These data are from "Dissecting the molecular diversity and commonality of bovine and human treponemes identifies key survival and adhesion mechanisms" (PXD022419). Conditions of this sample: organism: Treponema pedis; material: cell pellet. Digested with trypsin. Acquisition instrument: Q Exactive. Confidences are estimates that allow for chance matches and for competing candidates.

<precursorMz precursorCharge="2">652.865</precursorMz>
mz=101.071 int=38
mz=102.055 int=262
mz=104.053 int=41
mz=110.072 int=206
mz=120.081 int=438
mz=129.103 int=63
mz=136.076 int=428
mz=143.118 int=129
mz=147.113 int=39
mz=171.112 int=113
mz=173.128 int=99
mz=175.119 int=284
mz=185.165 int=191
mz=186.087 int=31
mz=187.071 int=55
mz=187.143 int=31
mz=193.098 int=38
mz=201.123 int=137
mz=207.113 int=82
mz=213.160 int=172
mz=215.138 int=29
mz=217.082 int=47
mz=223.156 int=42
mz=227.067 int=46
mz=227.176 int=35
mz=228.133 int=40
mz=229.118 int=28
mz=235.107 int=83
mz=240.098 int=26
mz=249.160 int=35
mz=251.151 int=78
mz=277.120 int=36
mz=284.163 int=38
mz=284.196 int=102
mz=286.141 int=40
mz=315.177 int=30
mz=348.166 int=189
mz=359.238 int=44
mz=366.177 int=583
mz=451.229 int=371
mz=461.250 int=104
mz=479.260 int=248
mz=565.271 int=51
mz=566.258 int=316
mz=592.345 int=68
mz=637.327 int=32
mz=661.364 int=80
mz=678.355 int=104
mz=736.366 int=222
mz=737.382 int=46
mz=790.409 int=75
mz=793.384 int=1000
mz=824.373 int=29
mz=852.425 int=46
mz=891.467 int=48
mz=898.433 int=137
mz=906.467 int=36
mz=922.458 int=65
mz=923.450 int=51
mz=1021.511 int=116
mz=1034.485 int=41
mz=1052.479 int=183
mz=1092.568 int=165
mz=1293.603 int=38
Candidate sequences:
#1 IVAVADVYDALR (prob. 99%)
Mods: none | Elemental formula: C59H97N15O18 | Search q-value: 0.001 | Source protein: HD-GYP domain-containing protein (TPE_2213, S5ZPX4) | Precursor neutral mass: 1303.715 Da | Order taken from the database: I1-V2, A5-V7, Y8-D9, A10-L11
Explained peaks: 136.076 is immonium Y; 175.119 is y1+; 185.165 is a2+; 213.160 is b2+; 1092.568 is y10+; 284.196 is b3+; 922.458 is y8+; 359.238 is y3+; 637.327 is y5+
Apparently also in the isolation window: EVHILSEEDLGGLDFER [z=3] - 229.118 is b2+; 366.177 is b3+; 451.229 is y3+; 479.260 is b4+; 566.258 is y4+; 592.345 is b5+; 793.384 is y7+; 906.467 is y8+; 1052.479 is b9+